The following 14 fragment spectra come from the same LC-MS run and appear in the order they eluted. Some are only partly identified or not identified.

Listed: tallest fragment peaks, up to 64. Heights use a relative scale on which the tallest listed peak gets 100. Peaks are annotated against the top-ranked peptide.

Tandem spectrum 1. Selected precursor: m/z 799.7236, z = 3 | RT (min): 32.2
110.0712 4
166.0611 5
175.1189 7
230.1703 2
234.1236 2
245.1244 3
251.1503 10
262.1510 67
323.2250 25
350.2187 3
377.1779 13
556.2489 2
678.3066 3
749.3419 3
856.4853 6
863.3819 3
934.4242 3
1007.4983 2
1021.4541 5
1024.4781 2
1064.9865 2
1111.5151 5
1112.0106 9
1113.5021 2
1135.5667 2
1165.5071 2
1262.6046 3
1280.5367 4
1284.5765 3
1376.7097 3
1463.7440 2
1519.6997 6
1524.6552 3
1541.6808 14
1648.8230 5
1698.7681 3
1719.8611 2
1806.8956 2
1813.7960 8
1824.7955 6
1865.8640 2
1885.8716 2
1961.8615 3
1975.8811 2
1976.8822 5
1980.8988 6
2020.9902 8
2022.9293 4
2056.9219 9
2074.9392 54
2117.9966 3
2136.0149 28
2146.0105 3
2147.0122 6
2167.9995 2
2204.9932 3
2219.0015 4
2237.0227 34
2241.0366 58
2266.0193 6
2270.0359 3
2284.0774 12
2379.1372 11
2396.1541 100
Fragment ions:
mz,ion
175.1189,y1 +R
262.1510,y2 +S
377.1779,y3 +D
678.3066,y6 +SVD
749.3419,y7 +A
863.3819,y8 +N
934.4242,y9 +A
1021.4541,y10 +S
1262.6046,y12 +LQ
1541.6808,y14 +QE[+21.9819]
856.4853,b5
1135.5667,b7 +QE[+21.9819]
1376.7097,b9 +LQ
1463.7440,b10 +S
1648.8230,b12 +AN
1719.8611,b13 +A
1806.8956,b14 +S
2020.9902,b16 +VD
2136.0149,b17 +D
245.1244,y2-NH3
1524.6552,y14-NH3
1824.7955,y17-H2O
1961.8615,y18-H2O
2117.9966,b17-H2O
110.0712,Imm-H
Suggested sequence: [+304.2071]-IHVSDQELQSANASVDDSR + a sodium ion in place of a proton (+21.982 Da) (site open) 90%
Protein: Ubiquitin-like modifier-activating enzyme 1 (Uba1, Q5U300) | Precursor neutral mass: 2396.149 Da

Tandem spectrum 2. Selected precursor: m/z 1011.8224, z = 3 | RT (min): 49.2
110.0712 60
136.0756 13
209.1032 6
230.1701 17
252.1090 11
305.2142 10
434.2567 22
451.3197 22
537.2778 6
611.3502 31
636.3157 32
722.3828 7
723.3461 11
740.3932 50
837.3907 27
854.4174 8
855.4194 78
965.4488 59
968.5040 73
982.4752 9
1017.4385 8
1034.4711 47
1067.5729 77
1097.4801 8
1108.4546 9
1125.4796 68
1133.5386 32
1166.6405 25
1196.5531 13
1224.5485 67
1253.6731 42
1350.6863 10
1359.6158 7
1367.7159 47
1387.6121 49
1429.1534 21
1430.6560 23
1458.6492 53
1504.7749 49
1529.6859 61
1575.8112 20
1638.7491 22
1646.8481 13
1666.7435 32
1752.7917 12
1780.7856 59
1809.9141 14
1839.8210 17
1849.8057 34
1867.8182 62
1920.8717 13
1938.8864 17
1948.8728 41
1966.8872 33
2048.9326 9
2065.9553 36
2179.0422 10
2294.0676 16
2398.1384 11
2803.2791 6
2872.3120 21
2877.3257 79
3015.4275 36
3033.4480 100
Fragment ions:
mz,ion
451.3197,y1 +K[+304.2071]
611.3502,y2 +C[+57.0215]
740.3932,y3 +E
855.4194,y4 +D
968.5040,y5 +I
1067.5729,y6 +V
1166.6405,y7 +V
1253.6731,y8 +S
1367.7159,y9 +N
1504.7749,y10 +H
1575.8112,y11 +A
1646.8481,y12 +A
1809.9141,y13 +Y
2398.1384,y18
434.2567,b1 +[+304.2071]-E
636.3157,b3 +SN[+0.9840]
723.3461,b4 +S
837.3907,b5 +N
965.4488,b6 +Q
1125.4796,b7 +C[+57.0215]
1224.5485,b8 +V
1387.6121,b9 +Y
1458.6492,b10 +A
1529.6859,b11 +A
1666.7435,b12 +H
1780.7856,b13 +N
1867.8182,b14 +S
1966.8872,b15 +V
2065.9553,b16 +V
2179.0422,b17 +I
2294.0676,b18 +D
722.3828,y3-H2O
1350.6863,y9-NH3
1108.4546,b7-NH3
1849.8057,b14-H2O
1948.8728,b15-H2O
2048.9326,b16-NH3
1097.4801,a7
1196.5531,a8
1359.6158,a9
1430.6560,a10
1638.7491,a12
1752.7917,a13
1839.8210,a14
1938.8864,a15
3033.4480,parent
209.1032,int(AH)
252.1090,int(HN)
110.0712,Imm-H
136.0756,Imm-Y
305.2142,cleaved tag
Suggested sequence: [+304.2071]-ESN[+0.9840]SNQC[+57.0215]VYAAHNSVVIDEC[+57.0215]K[+304.2071] 95%
Modified residues: a TMTpro tag on the N-terminus, deamidation on N3, carbamidomethylation on C7, carbamidomethylation on C20 and a TMTpro tag on K21 | Formula: C114[13C]14H203N31[15N]4O45S2 | Calculated monoisotopic mass: 3032.4465 Da | Precursor mass error: -0.4 ppm | Precursor neutral mass: 3032.445 Da | Residues whose order the peaks leave open: S2-N3

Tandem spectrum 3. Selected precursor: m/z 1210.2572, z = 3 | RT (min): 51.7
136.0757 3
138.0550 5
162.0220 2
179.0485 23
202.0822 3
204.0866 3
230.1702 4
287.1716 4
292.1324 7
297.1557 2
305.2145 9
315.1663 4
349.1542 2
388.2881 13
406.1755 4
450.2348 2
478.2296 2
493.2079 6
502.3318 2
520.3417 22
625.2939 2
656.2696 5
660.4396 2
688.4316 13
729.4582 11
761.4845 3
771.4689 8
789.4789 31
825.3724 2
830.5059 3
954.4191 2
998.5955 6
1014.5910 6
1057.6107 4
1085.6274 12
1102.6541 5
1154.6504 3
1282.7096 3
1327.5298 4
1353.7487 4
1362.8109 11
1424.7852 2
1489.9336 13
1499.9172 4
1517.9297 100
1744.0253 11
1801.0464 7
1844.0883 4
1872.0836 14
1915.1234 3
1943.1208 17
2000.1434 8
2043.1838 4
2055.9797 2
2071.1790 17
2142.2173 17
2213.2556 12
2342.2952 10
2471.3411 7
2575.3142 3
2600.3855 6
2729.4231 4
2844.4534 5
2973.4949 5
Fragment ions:
mz,ion
179.0485,y1 +C[+57.0215]
292.1324,y2 +L
349.1542,y3 +G
406.1755,y4 +G
493.2079,y5 +S
656.2696,y6 +Y
520.3417,b2 +K[+304.2071]S
688.4316,b4 +PA
789.4789,b5 +T
1014.5910,b7 +PQ
1085.6274,b8 +A
1517.9297,b9 +K[+304.2071]
1744.0253,b11 +PE
1801.0464,b12 +G
1872.0836,b13 +A
1943.1208,b14 +A
2000.1434,b15 +G
2071.1790,b16 +A
2142.2173,b17 +A
2213.2556,b18 +A
2342.2952,b19 +E
2471.3411,b20 +E
2600.3855,b21 +E
2729.4231,b22 +E
2844.4534,b23 +D
2973.4949,b24 +E
502.3318,b2-H2O
771.4689,b5-H2O
1499.9172,b9-H2O
660.4396,a4
761.4845,a5
1489.9336,a9
1844.0883,a13
1915.1234,a14
2043.1838,a16
202.0822,int(SGG)
297.1557,int(PQA)
315.1663,int(SGGL)
729.4582,int(PQAK[+304.2071])
136.0757,Imm-Y
305.2145,cleaved tag
Suggested sequence: K[+304.2071]SPATPQAK[+304.2071]PEGAAGAAAEEEEDEYSGGLC[+57.0215] 99%
Modified residues: a TMTpro tag on K1, a TMTpro tag on K9 and carbamidomethylation on C30 | Formula: C141[13C]14H244N36[15N]4O57S | Calculated monoisotopic mass: 3627.7496 Da | Precursor mass error: +0.1 ppm | Protein: Gamma-soluble NSF attachment protein (Napg, A6IXL2) | Precursor neutral mass: 3627.750 Da | Residues whose order the peaks leave open: K1-S2, P3-A4, P6-Q7, P10-E11

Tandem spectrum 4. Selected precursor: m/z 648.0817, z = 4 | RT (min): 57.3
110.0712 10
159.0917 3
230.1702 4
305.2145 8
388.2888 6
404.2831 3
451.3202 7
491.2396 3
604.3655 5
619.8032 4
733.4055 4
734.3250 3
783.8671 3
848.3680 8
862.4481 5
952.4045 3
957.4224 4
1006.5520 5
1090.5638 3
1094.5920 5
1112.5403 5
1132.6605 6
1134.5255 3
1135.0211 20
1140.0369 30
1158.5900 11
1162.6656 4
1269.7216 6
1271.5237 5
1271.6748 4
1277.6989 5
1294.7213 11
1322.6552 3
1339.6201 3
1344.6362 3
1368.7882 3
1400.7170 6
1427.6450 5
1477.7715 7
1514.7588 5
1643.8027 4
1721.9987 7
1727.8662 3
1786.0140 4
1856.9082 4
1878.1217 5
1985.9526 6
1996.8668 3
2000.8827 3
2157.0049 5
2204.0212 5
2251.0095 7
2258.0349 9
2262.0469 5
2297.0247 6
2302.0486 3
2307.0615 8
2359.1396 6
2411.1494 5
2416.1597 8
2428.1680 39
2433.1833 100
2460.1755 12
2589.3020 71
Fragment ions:
mz,ion
451.3202,y1 +K[+304.2071]
1162.6656,y7
1277.6989,y8 +D
1477.7715,y10 +AE
1727.8662,y12 +LD[+21.9819]
1856.9082,y13 +E
1985.9526,y14 +E
404.2831,b1 +[+304.2071]-V
604.3655,b3 +AE
733.4055,b4 +E
862.4481,b5 +E
1112.5403,b7 +LD[+21.9819]
1427.6450,b10 +AED
783.8671,b11-NH3++
2589.3020,parent
159.0917,Imm-W
305.2145,cleaved tag
Suggested sequence: [+304.2071]-VAEEELDAEDRPAWNSK[+304.2071] and a sodium ion in place of a proton (+21.982 Da), position not fixed by the fragments 40%
Precursor neutral mass: 2588.298 Da

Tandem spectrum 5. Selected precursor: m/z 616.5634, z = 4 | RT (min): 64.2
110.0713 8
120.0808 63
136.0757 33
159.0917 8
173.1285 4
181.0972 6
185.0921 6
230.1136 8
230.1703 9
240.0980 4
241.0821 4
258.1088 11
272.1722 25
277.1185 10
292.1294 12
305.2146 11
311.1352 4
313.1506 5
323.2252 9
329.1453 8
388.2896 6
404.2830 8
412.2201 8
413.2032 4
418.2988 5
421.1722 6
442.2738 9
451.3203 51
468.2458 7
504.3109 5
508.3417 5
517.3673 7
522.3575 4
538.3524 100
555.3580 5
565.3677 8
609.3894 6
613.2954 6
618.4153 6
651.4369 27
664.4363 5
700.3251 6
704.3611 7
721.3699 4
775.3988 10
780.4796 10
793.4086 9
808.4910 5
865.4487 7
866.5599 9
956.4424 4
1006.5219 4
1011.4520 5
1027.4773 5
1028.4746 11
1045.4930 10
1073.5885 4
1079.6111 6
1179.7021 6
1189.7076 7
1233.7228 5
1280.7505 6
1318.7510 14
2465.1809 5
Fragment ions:
mz,ion
451.3203,y1 +K[+304.2071]
538.3524,y2 +S
651.4369,y3 +I
780.4796,y4 +E
230.1136,b2 +QT
1045.4930,b10
313.1506,b3-H2O
412.2201,b4-H2O
413.2032,b4-NH3
613.2954,b6-H2O
700.3251,b7-H2O
956.4424,b9-H2O
1027.4773,b10-H2O
1028.4746,b10-NH3
240.0980,int(QE-H2O)
258.1088,int(QE)
277.1185,int(FE)
292.1294,int(YQ)
311.1352,int(QEA-H2O)
329.1453,int(QEA)
421.1722,int(YQE)
120.0808,Imm-F
136.0757,Imm-Y
305.2146,cleaved tag
Suggested sequence: QTTVSNSQQAYQEAFEISK[+304.2071] 90%
Modified residues: a TMTpro tag on K19 | Formula: C100[13C]7H168N26[15N]2O38 | Calculated monoisotopic mass: 2462.2250 Da | Precursor mass error: -0.2 ppm | Protein: 14-3-3 protein beta/alpha (Ywhab, P35213) | Precursor neutral mass: 2462.224 Da | Residues whose order the peaks leave open: Q1-T2, T3-A10, Y11-F15

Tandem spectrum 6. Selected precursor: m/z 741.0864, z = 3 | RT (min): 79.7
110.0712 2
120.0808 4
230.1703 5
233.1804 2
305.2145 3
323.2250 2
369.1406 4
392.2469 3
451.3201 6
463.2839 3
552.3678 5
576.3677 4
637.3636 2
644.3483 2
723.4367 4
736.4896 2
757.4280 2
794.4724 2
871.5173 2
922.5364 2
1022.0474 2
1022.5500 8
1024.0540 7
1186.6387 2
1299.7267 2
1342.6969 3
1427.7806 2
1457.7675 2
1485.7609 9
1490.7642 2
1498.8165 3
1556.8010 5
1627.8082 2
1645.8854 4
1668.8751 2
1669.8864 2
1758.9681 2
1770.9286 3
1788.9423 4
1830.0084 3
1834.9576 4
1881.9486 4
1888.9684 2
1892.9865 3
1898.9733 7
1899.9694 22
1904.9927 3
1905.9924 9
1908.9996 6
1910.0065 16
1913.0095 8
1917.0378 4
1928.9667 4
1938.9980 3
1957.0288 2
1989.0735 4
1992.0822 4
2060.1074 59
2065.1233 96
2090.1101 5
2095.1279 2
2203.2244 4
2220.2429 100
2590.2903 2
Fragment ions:
mz,ion
451.3201,y1 +K[+304.2071]
552.3678,y2 +T
736.4896,y4 +AI
1186.6387,y8
1299.7267,y9 +L
1427.7806,y10 +Q
1498.8165,y11 +A
1645.8854,y12 +F
1758.9681,y13 +L
1830.0084,y14 +A
392.2469,b1 +[+304.2071]-S
463.2839,b2 +A
576.3677,b3 +L
723.4367,b4 +F
794.4724,b5 +A
922.5364,b6 +Q
1485.7609,b11
1556.8010,b12 +A
1669.8864,b13 +I
1770.9286,b14 +T
1457.7675,a11
120.0808,Imm-F
305.2145,cleaved tag
Suggested sequence: [+304.2071]-SALFAQLNQGEAITK[+304.2071] and a sodium ion in place of a proton (+21.982 Da), position not fixed by the fragments 40%
Precursor neutral mass: 2220.237 Da

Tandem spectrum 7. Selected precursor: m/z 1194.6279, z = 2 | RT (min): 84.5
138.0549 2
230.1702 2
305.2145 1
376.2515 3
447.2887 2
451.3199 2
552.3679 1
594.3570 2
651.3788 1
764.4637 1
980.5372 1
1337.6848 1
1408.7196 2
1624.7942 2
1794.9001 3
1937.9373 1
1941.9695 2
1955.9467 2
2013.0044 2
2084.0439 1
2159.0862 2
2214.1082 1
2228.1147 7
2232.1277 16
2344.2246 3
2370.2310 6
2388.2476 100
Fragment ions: none made
Suggested sequence: none found
Precursor neutral mass: 2387.241 Da

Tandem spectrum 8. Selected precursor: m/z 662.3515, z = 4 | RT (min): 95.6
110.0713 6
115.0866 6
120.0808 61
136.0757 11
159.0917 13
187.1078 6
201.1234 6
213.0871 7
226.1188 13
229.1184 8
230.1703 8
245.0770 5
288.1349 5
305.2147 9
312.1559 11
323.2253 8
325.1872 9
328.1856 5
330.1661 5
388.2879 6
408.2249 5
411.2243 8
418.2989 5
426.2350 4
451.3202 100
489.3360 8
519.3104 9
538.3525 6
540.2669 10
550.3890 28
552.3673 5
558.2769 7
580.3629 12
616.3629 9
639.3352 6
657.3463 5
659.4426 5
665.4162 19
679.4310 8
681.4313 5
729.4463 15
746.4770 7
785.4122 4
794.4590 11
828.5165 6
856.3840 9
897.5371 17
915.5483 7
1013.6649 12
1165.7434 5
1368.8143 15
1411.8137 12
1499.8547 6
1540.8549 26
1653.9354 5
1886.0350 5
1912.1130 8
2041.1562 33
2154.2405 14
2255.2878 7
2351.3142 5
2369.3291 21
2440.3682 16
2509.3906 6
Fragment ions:
mz,ion
451.3202,y1 +K[+304.2071]
550.3890,y2 +V
665.4162,y3 +D
794.4590,y4 +E
330.1661,b3 +ETV
558.2769,b5 +VE
657.3463,b6 +V
213.0871,b2-H2O
312.1559,b3-H2O
411.2243,b4-H2O
540.2669,b5-H2O
639.3352,b6-H2O
325.1872,int(VPQ)
328.1856,int(VVE)
426.2350,int(PQVT)
159.0917,Imm-W
305.2147,cleaved tag
Suggested sequence: ETVVEVPQVTWEDIGGLEDVK[+304.2071] 90%
Modified residues: a TMTpro tag on K21 | Formula: C112[13C]7H189N25[15N]2O40 | Calculated monoisotopic mass: 2645.3761 Da | Precursor mass error: +0.3 ppm | Protein: Transitional endoplasmic reticulum ATPase (Vcp, P46462) | Precursor neutral mass: 2645.377 Da | Residues whose order the peaks leave open: E1-V3, V4-E5, P7-L17

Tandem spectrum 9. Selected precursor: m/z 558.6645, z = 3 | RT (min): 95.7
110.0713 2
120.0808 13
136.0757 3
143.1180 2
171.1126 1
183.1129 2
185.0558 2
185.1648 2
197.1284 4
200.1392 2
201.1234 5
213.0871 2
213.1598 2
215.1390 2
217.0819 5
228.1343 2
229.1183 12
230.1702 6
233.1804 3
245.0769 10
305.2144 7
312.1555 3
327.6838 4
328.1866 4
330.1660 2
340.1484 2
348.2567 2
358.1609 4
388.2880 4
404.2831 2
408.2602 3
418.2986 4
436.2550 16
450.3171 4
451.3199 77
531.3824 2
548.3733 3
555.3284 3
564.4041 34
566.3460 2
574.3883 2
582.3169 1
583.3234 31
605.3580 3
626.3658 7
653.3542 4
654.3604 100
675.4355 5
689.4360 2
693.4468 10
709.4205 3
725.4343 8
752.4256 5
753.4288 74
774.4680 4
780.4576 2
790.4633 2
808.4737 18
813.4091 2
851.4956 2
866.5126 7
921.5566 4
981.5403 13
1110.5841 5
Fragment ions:
mz,ion
451.3199,y1 +K[+304.2071]
564.4041,y2 +L
693.4468,y3 +E
808.4737,y4 +D
921.5566,y5 +L
436.2550,b1 +[+304.2071]-M
583.3234,b2 +F
654.3604,b3 +A
753.4288,b4 +V
866.5126,b5 +L
981.5403,b6 +D
1110.5841,b7 +E
675.4355,y3-H2O
790.4633,y4-H2O
408.2602,a1
555.3284,a2
626.3658,a3
725.4343,a4
143.1180,int(AV-CO)
171.1126,int(AV)
185.1648,int(VL-CO)
201.1234,int(LD-CO)
213.1598,int(VL)
217.0819,int(DE-CO)
229.1183,int(LD)
245.0769,int(DE)
328.1866,int(VLD)
340.1484,int(LDE-H2O)
358.1609,int(LDE)
120.0808,Imm-F
305.2144,cleaved tag
Suggested sequence: [+304.2071]-MFAVLDELK[+304.2071] 99%
Modified residues: a TMTpro tag on the N-terminus and a TMTpro tag on K9 | Formula: C65[13C]14H130N12[15N]4O20S | Calculated monoisotopic mass: 1672.9719 Da | Precursor mass error: -0.1 ppm | Precursor neutral mass: 1672.972 Da | Residues whose order the peaks leave open: none

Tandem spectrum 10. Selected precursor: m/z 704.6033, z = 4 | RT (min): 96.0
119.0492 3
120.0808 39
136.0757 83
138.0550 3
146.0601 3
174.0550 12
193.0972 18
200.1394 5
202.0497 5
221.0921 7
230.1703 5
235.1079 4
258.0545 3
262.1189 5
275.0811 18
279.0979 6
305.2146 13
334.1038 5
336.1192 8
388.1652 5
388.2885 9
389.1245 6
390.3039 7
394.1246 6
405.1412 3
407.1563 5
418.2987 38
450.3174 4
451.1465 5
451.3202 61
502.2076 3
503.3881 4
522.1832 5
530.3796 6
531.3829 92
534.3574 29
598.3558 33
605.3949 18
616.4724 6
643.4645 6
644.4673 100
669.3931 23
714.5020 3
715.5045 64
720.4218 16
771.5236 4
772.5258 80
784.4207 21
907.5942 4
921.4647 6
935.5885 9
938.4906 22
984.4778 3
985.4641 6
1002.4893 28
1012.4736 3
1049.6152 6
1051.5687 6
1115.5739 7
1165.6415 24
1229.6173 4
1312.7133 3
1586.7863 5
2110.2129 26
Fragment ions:
mz,ion
451.3202,y1 +K[+304.2071]
598.3558,y2 +M[+15.9949]
669.3931,y3 +A
784.4207,y4 +D
1002.4893,y5 +W[+31.9898]
1115.5739,y6 +I
1229.6173,y7 +N
418.2987,b1 +[+304.2071]-L
531.3829,b2 +L
644.4673,b3 +L
715.5045,b4 +A
772.5258,b5 +G
935.5885,b6 +Y
1165.6415,b8 +DD
1312.7133,b9 +F
1586.7863,b11 +NC[+57.0215]
534.3574,y2-CH4SO
605.3949,y3-CH4SO
720.4218,y4-CH4SO
938.4906,y5-CH4SO
984.4778,y5-H2O
985.4641,y5-NH3
1051.5687,y6-CH4SO
390.3039,a1
503.3881,a2
616.4724,a3
907.5942,a6
193.0972,int(GY-CO)
221.0921,int(GY)
262.1189,int(FN)
275.0811,int(NC[+57.0215])
279.0979,int(YD)
334.1038,int(W[+31.9898]D)
336.1192,int(GYD)
388.1652,int(C[+57.0215]NI)
389.1245,int(NC[+57.0215]N)
394.1246,int(YDD)
405.1412,int(W[+31.9898]DA)
407.1563,int(AGYD)
451.1465,int(GYDD)
502.2076,int(NC[+57.0215]NI)
120.0808,Imm-F
136.0757,Imm-Y
305.2146,cleaved tag
Suggested sequence: [+304.2071]-LLLAGYDDFNC[+57.0215]NIW[+31.9898]DAM[+15.9949]K[+304.2071] 90%
Modified residues: a TMTpro tag on the N-terminus, carbamidomethylation on C11, dioxidation on W14, oxidation on M17 and a TMTpro tag on K18 | Formula: C113[13C]14H193N25[15N]4O38S2 | Calculated monoisotopic mass: 2814.3854 Da | Precursor mass error: -0.5 ppm | Protein: Guanine nucleotide-binding protein G(I)/G(S)/G(T) subunit beta-2 (Gnb2, P54313) | Precursor neutral mass: 2814.384 Da | Residues whose order the peaks leave open: N10-C11

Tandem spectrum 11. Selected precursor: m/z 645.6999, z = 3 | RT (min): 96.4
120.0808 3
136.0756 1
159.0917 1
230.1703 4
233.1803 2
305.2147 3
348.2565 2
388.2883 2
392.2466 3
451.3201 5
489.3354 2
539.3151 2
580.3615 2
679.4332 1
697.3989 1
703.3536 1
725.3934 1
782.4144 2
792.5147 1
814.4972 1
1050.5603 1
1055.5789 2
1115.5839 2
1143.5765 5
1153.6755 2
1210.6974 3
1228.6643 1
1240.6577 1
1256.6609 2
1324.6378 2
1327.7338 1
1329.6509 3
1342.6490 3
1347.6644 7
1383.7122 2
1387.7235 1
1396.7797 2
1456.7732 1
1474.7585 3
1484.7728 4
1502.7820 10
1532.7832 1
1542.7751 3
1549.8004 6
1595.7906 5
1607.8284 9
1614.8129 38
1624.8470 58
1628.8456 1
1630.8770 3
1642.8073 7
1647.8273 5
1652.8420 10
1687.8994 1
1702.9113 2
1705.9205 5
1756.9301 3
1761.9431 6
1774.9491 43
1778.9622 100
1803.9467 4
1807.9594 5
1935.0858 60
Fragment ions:
mz,ion
451.3201,y1 +K[+304.2071]
580.3615,y2 +E
679.4332,y3 +V
792.5147,y4 +L
1153.6755,y7 +PLE[+21.9819]
1210.6974,y8 +G
1396.7797,y9 +W
392.2466,b1 +[+304.2071]-S
539.3151,b2 +F
725.3934,b3 +W
782.4144,b4 +G
1143.5765,b7 +PLE[+21.9819]
1256.6609,b8 +L
1484.7728,b10 +VE
697.3989,a3
1115.5839,a7
1228.6643,a8
1456.7732,a10
1935.0858,parent
120.0808,Imm-F
159.0917,Imm-W
305.2147,cleaved tag
Suggested sequence: [+304.2071]-SFWGPLELVEK[+304.2071], carrying a sodium ion in place of a proton (+21.982 Da) at an undetermined site 40%
Precursor neutral mass: 1934.078 Da

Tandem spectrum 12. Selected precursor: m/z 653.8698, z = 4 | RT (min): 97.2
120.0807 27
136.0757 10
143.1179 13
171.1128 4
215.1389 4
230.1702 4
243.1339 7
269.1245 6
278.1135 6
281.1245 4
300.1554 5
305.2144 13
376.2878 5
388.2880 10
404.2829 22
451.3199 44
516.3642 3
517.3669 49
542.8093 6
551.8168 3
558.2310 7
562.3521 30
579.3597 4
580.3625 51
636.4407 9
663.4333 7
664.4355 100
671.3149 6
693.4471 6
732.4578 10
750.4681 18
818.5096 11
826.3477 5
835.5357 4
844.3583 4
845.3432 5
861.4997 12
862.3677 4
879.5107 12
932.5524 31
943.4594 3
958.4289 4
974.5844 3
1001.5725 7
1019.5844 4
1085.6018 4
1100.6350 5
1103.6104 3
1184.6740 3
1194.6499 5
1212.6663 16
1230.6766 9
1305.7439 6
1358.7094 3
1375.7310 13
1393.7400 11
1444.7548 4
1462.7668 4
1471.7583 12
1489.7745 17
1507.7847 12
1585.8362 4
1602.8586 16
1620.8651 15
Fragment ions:
mz,ion
451.3199,y1 +K[+304.2071]
580.3625,y2 +E
693.4471,y3 +L
750.4681,y4 +G
879.5107,y5 +E
404.2829,b1 +[+304.2071]-V
517.3669,b2 +L
664.4355,b3 +F
818.5096,b5 +PG
932.5524,b6 +N
1019.5844,b7 +S
1230.6766,b9 +T[-18.0106]Q
1393.7400,b10 +Y
1507.7847,b11 +N
1620.8651,b12 +I
562.3521,y2-H2O
732.4578,y4-H2O
861.4997,y5-H2O
974.5844,y6-H2O
1001.5725,b7-H2O
1085.6018,b8-NH3
1212.6663,b9-H2O
1375.7310,b10-H2O
1489.7745,b11-H2O
1602.8586,b12-H2O
376.2878,a1
636.4407,a3
143.1179,int(GL-CO)
171.1128,int(GL)
215.1389,int(LE-CO)
243.1339,int(LE)
269.1245,int(PGN)
278.1135,int(YN)
300.1554,int(LEG)
120.0807,Imm-F
136.0757,Imm-Y
305.2144,cleaved tag
Suggested sequence: [+304.2071]-VLFPGNST[-18.0106]QYNILEGLEK[+304.2071] 85% or [+304.2071]-VLFPGNS[-18.0106]TQYNILEGLEK[+304.2071] 5%
Modified residues: a TMTpro tag on the N-terminus, dehydration on T8 and a TMTpro tag on K18 | Formula: C108[13C]14H192N24[15N]4O34 | Calculated monoisotopic mass: 2611.4507 Da | Precursor mass error: -0.2 ppm | Protein: Microtubule-associated protein 1B (Map1b, P15205) | Precursor neutral mass: 2611.450 Da | Residues whose order the peaks leave open: P4-G5, T8-Q9

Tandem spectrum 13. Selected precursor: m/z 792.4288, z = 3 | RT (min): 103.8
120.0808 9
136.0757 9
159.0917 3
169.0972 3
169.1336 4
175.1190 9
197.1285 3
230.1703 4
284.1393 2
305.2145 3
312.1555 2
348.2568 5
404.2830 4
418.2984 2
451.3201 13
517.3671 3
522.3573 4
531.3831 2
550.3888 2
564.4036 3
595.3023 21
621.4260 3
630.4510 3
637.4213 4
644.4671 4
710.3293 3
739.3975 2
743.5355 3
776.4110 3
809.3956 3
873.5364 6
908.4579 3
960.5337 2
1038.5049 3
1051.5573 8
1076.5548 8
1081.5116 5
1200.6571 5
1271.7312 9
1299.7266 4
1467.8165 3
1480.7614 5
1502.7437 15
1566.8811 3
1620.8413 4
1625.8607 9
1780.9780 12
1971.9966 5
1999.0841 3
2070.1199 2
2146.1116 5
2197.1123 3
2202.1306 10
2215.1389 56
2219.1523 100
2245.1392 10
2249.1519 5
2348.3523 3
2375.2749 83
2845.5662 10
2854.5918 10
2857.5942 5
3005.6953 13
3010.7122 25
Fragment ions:
mz,ion
175.1190,y1 +R
595.3023,y5
710.3293,y6 +D
809.3956,y7 +V
908.4579,y8 +V
1076.5548,y10 +PA
1480.7614,y14
1971.9966,y18
404.2830,b1 +[+304.2071]-V
517.3671,b2 +I
630.4510,b3 +L
1200.6571,b8
1299.7266,b9 +V
1467.8165,b11 +PA
1566.8811,b12 +V
1780.9780,b14 +VD
1999.0841,b16 +FA
2070.1199,b17 +A
1271.7312,a9
2375.2749,parent
120.0808,Imm-F
305.2145,cleaved tag
Suggested sequence: [+304.2071]-VILQDFTGVPAVVDFAAMR plus a sodium ion in place of a proton (+21.982 Da), site not determined 90%
Protein: Cytoplasmic aconitate hydratase (Aco1, Q63270) | Precursor neutral mass: 2374.265 Da

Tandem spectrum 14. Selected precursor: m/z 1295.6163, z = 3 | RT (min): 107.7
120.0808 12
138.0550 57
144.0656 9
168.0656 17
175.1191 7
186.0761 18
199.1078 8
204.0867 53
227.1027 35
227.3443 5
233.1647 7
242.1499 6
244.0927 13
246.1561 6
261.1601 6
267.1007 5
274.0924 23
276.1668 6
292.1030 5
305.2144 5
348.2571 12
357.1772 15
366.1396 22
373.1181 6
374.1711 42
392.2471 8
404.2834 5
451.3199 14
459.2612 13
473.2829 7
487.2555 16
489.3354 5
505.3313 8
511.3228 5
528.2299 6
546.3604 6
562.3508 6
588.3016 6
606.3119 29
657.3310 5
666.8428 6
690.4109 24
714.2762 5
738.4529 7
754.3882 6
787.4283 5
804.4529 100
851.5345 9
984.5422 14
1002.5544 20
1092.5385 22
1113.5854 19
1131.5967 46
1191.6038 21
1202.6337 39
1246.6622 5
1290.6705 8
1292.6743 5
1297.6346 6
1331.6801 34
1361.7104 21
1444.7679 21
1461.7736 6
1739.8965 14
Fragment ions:
mz,ion
606.3119,y5
392.2471,b1 +[+304.2071]-S
505.3313,b2 +L
562.3508,b3 +G
690.4109,b4 +Q
804.4529,b5 +N
1002.5544,b7 +PT
1131.5967,b8 +E
1202.6337,b9 +A
1331.6801,b10 +E
1444.7679,b11 +L
588.3016,y5-H2O
787.4283,b5-NH3
984.5422,b7-H2O
1113.5854,b8-H2O
244.0927,int(ADG)
357.1772,int(LQD)
374.1711,int(FPE)
487.2555,int(PEFL)
528.2299,int(PTEAE)
120.0808,Imm-F
305.2144,cleaved tag
Suggested sequence: [+304.2071]-SLGQNPTEAELQDMINEVDADGNGTIDFPEFLT 90%
Modified residues: a TMTpro tag on the N-terminus | Formula: C161[13C]7H259N39[15N]2O62S | Calculated monoisotopic mass: 3883.8270 Da | Precursor mass error: +0.0 ppm | Precursor neutral mass: 3883.827 Da | Residues whose order the peaks leave open: P6-T7, Q12-F28, P29-T33

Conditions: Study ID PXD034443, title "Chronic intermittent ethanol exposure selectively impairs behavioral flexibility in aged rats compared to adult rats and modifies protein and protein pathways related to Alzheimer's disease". The sample was prepared from Rattus norvegicus. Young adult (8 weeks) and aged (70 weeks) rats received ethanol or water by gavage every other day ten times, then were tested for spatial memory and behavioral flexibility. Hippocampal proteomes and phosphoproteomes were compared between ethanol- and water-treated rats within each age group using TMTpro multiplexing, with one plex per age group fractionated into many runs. The proteins were cleaved with trypsin. The data come from Q Exactive HF.